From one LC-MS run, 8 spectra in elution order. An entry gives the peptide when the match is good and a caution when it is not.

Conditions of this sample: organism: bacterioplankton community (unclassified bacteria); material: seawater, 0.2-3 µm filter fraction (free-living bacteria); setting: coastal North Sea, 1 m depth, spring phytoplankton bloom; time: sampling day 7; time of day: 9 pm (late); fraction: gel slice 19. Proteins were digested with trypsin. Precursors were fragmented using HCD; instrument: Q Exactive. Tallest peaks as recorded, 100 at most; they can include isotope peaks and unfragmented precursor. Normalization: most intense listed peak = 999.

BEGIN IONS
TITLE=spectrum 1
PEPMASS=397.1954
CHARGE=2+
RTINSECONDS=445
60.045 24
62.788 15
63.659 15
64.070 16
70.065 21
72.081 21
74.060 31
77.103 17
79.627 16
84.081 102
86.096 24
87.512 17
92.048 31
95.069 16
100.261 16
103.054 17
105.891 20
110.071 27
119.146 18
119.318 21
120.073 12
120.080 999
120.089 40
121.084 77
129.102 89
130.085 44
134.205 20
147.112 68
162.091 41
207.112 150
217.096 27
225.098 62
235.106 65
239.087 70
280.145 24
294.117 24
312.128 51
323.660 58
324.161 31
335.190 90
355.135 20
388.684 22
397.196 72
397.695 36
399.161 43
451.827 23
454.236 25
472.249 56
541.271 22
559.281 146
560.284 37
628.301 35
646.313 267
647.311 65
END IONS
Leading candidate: FSSHSTK 0.80
Ion assignments:
60.045 → imm S
74.060 → imm T
84.081 → imm K-NH3
110.071 → imm H
120.080 → imm F
121.084 → imm F 13C
129.102 → y1-H2O
130.085 → y1-NH3
147.112 → y1
207.112 → a2
217.096 → b2-H2O
225.098 → internal-SH
235.106 → b2
280.145 → y5^2
294.117 → internal-SSH-H2O
312.128 → internal-SSH
323.660 → y6^2
324.161 → y6^2 13C
335.190 → y3
388.684 → prec-NH3^2
397.196 → prec^2
397.695 → prec^2 13C
399.161 → internal-SSHS
454.236 → y4-H2O
472.249 → y4
541.271 → y5-H2O
559.281 → y5
560.284 → y5 13C
628.301 → y6-H2O
646.313 → y6
647.311 → y6 13C

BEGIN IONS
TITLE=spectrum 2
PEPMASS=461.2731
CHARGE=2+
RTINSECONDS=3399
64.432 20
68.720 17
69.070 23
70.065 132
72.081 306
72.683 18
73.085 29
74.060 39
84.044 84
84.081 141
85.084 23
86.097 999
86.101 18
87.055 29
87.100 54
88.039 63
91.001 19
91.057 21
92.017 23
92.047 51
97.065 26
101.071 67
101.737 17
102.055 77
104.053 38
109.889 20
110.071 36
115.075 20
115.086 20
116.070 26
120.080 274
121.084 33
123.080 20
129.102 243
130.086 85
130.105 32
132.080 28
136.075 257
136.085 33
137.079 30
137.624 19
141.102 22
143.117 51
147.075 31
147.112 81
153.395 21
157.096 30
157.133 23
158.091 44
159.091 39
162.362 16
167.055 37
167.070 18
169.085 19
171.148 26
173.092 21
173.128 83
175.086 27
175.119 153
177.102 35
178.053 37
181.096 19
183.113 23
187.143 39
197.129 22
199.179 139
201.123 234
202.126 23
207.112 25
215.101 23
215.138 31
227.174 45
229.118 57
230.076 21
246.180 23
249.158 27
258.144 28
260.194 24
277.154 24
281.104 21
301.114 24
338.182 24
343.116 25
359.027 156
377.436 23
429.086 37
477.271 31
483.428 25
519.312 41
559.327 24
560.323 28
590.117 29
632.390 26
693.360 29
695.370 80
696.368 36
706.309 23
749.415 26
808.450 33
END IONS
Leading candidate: no reliable match

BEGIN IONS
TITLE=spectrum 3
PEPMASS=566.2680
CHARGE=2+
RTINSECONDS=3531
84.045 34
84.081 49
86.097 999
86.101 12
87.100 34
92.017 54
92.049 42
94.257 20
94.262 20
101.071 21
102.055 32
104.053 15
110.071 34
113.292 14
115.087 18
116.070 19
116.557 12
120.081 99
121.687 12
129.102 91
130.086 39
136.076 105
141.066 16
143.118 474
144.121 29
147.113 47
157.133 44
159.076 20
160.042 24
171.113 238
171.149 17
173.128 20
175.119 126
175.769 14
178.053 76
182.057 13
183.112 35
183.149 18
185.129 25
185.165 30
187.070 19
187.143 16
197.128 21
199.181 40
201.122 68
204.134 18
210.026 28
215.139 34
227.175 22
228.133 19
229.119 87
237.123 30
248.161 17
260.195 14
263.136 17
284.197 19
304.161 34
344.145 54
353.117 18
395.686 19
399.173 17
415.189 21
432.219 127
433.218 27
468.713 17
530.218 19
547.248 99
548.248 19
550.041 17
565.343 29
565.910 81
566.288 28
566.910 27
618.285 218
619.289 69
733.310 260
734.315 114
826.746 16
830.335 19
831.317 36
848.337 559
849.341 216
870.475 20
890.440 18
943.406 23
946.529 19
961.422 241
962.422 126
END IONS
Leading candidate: AVLDDEANER 0.85; AVLDDAENER 0.05
Mods: none; Mass error: +0.9 ppm; Bonds covered: 6 of 9
Ion assignments under the best match:
84.045 → imm E-H2O
86.097 → imm L/I
87.100 → imm L/I 13C
102.055 → imm E
143.118 → a2
144.121 → a2 13C
171.113 → b2
175.119 → y1
201.122 → internal-LD-CO
229.119 → internal-LD
284.197 → b3
304.161 → y2
344.145 → internal-LDD
618.285 → y5
619.289 → y5 13C
733.310 → y6
734.315 → y6 13C
830.335 → y7-H2O
831.317 → y7-NH3
848.337 → y7
849.341 → y7 13C
943.406 → y8-H2O
961.422 → y8
962.422 → y8 13C

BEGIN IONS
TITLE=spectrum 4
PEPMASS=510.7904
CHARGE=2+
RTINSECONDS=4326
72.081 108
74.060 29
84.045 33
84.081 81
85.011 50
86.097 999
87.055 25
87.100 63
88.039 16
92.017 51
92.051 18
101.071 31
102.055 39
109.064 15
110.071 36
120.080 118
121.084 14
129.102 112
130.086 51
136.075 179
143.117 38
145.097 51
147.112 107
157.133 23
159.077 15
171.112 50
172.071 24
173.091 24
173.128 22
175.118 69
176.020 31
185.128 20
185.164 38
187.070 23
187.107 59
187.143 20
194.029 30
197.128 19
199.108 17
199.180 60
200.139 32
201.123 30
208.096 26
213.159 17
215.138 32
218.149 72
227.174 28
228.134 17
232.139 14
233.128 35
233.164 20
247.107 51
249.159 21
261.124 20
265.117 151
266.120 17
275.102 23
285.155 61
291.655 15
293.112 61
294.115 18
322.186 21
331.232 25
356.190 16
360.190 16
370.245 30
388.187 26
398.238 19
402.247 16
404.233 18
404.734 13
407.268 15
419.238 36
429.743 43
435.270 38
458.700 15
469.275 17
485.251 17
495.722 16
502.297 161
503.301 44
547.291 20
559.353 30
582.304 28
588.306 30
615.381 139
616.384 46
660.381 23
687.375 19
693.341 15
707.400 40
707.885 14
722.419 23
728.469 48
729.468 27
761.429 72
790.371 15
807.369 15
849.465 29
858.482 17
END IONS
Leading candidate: EYILGNLAK 0.90
Mods: none; Mass error: +1.1 ppm; Bonds covered: 6 of 8
Ion assignments:
84.045 → imm E-H2O
84.081 → imm K-NH3
86.097 → imm L/I
87.055 → imm N
87.100 → imm L/I 13C
102.055 → a1
129.102 → y1-H2O
130.086 → y1-NH3
136.075 → imm Y
143.117 → internal-LG-CO
147.112 → y1
157.133 → internal-LA-CO
171.112 → internal-LG
172.071 → internal-GN
185.128 → internal-LA
199.180 → internal-IL-CO
200.139 → y2-H2O
201.123 → y2-NH3
218.149 → y2
227.174 → internal-IL
228.134 → internal-NL
265.117 → a2
266.120 → a2 13C
275.102 → b2-H2O
285.155 → internal-LGN
293.112 → b2
294.115 → b2 13C
331.232 → y3
356.190 → internal-GNLA
388.187 → b3-H2O
398.238 → internal-ILGN
502.297 → y5
503.301 → y5 13C
615.381 → y6
616.384 → y6 13C
728.469 → y7
729.468 → y7 13C

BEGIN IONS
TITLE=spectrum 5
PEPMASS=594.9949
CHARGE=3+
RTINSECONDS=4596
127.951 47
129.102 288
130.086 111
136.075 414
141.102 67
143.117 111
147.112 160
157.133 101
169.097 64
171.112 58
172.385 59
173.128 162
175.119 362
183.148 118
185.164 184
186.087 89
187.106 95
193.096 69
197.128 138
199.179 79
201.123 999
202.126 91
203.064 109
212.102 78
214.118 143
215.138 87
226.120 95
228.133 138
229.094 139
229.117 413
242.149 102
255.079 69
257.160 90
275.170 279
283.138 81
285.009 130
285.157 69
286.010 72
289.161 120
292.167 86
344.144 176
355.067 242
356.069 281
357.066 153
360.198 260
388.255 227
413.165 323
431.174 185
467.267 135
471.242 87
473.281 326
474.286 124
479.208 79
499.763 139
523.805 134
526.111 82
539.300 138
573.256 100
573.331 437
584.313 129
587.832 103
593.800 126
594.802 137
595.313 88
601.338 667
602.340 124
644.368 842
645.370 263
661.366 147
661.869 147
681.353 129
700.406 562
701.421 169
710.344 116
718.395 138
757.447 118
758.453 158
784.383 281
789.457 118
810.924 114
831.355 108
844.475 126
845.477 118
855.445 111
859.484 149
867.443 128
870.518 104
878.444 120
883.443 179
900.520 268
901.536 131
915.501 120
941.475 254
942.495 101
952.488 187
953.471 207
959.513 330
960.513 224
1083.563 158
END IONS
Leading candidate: NKPLSEDVSLVQLANR 0.99
Mods: none; Mass error: -0.4 ppm; Bonds covered: 8 of 15
Ion assignments:
175.119 → y1
226.120 → b2-NH3
289.161 → y2
344.144 → internal-EDV
360.198 → y3
431.174 → internal-SEDV
473.281 → y4
474.286 → y4 13C
584.313 → y5-NH3
601.338 → y5
602.340 → y5 13C
700.406 → y6
784.383 → b7
883.443 → b8
900.520 → y8
1083.563 → b10

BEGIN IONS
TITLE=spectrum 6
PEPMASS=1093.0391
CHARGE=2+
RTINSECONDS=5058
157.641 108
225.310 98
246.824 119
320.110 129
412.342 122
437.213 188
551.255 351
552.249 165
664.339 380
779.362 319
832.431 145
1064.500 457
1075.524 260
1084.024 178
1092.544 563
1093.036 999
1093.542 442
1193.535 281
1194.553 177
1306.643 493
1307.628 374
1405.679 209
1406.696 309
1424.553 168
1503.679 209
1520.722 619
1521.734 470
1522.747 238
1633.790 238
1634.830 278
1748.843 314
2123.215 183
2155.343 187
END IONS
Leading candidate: none found

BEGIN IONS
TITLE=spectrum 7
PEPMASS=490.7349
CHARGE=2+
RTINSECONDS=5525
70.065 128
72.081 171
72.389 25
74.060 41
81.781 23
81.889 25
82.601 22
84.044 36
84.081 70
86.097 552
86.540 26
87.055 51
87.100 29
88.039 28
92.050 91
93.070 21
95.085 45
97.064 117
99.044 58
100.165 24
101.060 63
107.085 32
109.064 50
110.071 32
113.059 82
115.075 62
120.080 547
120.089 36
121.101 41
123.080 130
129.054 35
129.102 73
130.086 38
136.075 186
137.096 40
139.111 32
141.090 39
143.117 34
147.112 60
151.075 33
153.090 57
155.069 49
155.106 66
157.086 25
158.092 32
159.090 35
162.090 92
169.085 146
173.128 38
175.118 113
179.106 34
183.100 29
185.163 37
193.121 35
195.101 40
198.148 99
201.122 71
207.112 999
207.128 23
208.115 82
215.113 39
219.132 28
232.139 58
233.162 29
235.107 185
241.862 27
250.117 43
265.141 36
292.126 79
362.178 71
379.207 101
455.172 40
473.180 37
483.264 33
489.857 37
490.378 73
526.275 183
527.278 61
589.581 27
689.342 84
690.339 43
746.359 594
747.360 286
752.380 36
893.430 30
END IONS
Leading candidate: SFGYFFGR 0.98
Mods: none; Mass error: +0.0 ppm; Bonds covered: 7 of 7
Ion assignments:
120.080 → imm F
136.075 → imm Y
158.092 → y1-NH3
175.118 → y1
207.112 → a2
208.115 → a2 13C
215.113 → y2-NH3
232.139 → y2
235.107 → b2
292.126 → b3
362.178 → y3-NH3
379.207 → y3
526.275 → y4
527.278 → y4 13C
689.342 → y5
690.339 → y5 13C
746.359 → y6
747.360 → y6 13C
893.430 → y7

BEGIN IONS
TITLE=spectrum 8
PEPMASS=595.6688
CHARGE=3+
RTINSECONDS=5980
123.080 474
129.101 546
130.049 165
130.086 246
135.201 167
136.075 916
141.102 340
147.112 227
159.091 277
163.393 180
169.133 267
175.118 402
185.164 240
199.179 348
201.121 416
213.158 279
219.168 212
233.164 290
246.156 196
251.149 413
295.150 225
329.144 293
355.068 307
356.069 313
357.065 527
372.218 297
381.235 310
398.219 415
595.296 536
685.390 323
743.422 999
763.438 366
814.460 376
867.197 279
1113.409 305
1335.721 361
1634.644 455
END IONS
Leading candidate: no peptide assigned